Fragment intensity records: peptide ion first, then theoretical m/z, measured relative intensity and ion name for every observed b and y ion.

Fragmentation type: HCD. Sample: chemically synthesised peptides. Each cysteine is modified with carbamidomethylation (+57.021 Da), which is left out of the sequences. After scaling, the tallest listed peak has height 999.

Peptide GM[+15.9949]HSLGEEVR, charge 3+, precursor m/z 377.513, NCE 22
175.119:210 "y1"
215.081:12 "b4(2+)"
266.640:52 "y4(2+)"
271.623:135 "b5(2+)"
274.187:433 "y2"
295.151:174 "y5(2+)"
300.134:81 "b6(2+)"
342.123:45 "b3"
364.655:139 "b7(2+)"
403.230:999 "y3"
429.155:170 "b4"
463.738:97 "y8(2+)"
532.273:377 "y4"
537.256:31 "y9(2+)"
542.239:189 "b5"
589.294:945 "y5"
599.261:182 "b6"
728.303:77 "b7"

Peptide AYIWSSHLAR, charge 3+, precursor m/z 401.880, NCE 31
175.119:107 "y1"
235.108:210 "b2"
246.156:97 "y2"
248.653:93 "y4(2+)"
292.169:84 "y5(2+)"
335.685:153 "y6(2+)"
348.192:6 "b3"
359.240:128 "y3"
428.725:290 "y7(2+)"
485.267:68 "y8(2+)"
496.299:118 "y4"
566.799:6 "y9(2+)"
583.331:272 "y5"
670.363:999 "y6"
856.442:370 "y7"

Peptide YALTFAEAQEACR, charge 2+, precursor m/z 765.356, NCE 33
175.119:157 "y1"
235.108:954 "b2"
335.150:93 "y2"
348.192:118 "b3"
406.187:260 "y3"
449.239:82 "b4"
467.706:8 "y8(2+)"
535.229:176 "y4"
541.240:14 "y9(2+)"
596.308:18 "b5"
648.306:9 "y11(2+)"
663.288:240 "y5"
667.345:9 "b6"
734.325:649 "y6"
796.388:6 "b7"
863.368:663 "y7"
934.405:999 "y8"
1081.473:837 "y9"
1182.521:688 "y10"
1295.605:179 "y11"
1366.642:40 "y12"

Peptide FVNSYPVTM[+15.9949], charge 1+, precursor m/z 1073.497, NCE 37
166.053:224 "y1"
247.144:285 "b2"
267.101:999 "y2"
361.187:113 "b3"
366.169:57 "y3"
448.219:44 "b4"
463.222:392 "y4"
626.285:18 "y5"

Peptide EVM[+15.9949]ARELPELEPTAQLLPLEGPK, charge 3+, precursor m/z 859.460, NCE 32
147.113:36 "y1"
229.118:25 "b2"
244.166:42 "y2"
272.160:21 "y5(2+)"
301.187:213 "y3"
320.687:14 "y6(2+)"
423.213:39 "b7(2+)"
430.230:84 "y4"
471.739:34 "b8(2+)"
536.261:99 "b9(2+)"
543.314:31 "y5"
592.803:77 "b10(2+)"
603.292:38 "b5"
632.369:343 "y12(2+)"
640.366:999 "y6"
657.324:20 "b11(2+)"
732.334:41 "b6"
753.451:525 "y7"
845.419:345 "b7"
866.535:341 "y8"
994.593:209 "y9"
1065.630:189 "y10"
1071.514:306 "b9"
1166.678:103 "y11"
1184.598:154 "b10"
1263.731:391 "y12"
1313.641:576 "b11"
1582.778:22 "b14"

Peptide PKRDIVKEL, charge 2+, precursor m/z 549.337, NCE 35
132.102:123 "y1"
226.155:34 "b2"
261.145:53 "y2"
355.221:112 "b6(2+)"
382.256:56 "b3"
389.239:245 "y3"
419.269:480 "b7(2+)"
483.790:987 "b8(2+)"
497.283:229 "b4"
610.367:281 "b5"
709.436:999 "b6"
837.531:762 "b7"
872.520:55 "y7"
966.573:44 "b8"
1000.615:50 "y8"

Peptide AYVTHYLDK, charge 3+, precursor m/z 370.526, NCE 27
147.113:345 "y1"
235.108:227 "b2"
262.140:327 "y2"
334.176:5 "b3"
338.177:999 "y5(2+)"
375.224:209 "y3"
388.701:957 "y6(2+)"
438.235:713 "y7(2+)"
519.766:200 "y8(2+)"
538.287:598 "y4"
675.346:488 "y5"
776.394:644 "y6"
875.462:67 "y7"

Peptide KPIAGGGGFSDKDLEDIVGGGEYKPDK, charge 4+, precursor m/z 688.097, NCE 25
147.113:109 "y1"
226.155:80 "b2"
262.140:21 "y2"
325.679:80 "y5(2+)"
339.239:73 "b3"
359.193:255 "y3"
390.200:26 "y6(2+)"
393.219:23 "b9(2+)"
410.276:58 "b4"
418.711:109 "y7(2+)"
436.735:27 "b10(2+)"
447.222:236 "y8(2+)"
467.298:17 "b5"
475.733:748 "y9(2+)"
487.287:43 "y4"
491.584:12 "b15(3+)"
494.248:20 "b11(2+)"
525.267:513 "y10(2+)"
529.927:124 "b16(3+)"
558.296:98 "b12(2+)"
567.621:57 "b17(3+)"
581.809:108 "y11(2+)"
588.300:76 "y16(3+)"
600.644:66 "b18(3+)"
615.809:84 "b13(2+)"
619.651:38 "b19(3+)"
626.642:40 "y17(3+)"
638.362:46 "b8"
639.322:56 "y12(2+)"
650.351:136 "y5"
655.653:33 "y18(3+)"
672.351:99 "b14(2+)"
703.844:31 "y13(2+)"
736.873:125 "b15(2+)"
760.386:35 "y14(2+)"
779.393:42 "y6"
780.705:46 "y23(3+)"
794.386:999 "b16(2+)"
804.384:123 "y24(3+)"
817.899:67 "y15(2+)"
836.415:112 "y7"
842.078:85 "y25(3+)"
850.928:925 "b17(2+)"
868.426:66 "b26(3+)"
872.462:29 "b10"
874.429:300 "y26(3+)"
881.947:22 "y16(2+)"
893.436:189 "y8"
900.462:174 "b18(2+)"
928.973:43 "b19(2+)"
939.460:21 "y17(2+)"
950.458:746 "y9"
957.484:20 "b20(2+)"
982.976:24 "y18(2+)"
985.995:20 "b21(2+)"
987.489:51 "b11"
1049.526:130 "y10"
1050.516:115 "b22(2+)"
1132.047:35 "b23(2+)"
1206.072:15 "y24(2+)"
1230.611:40 "b13"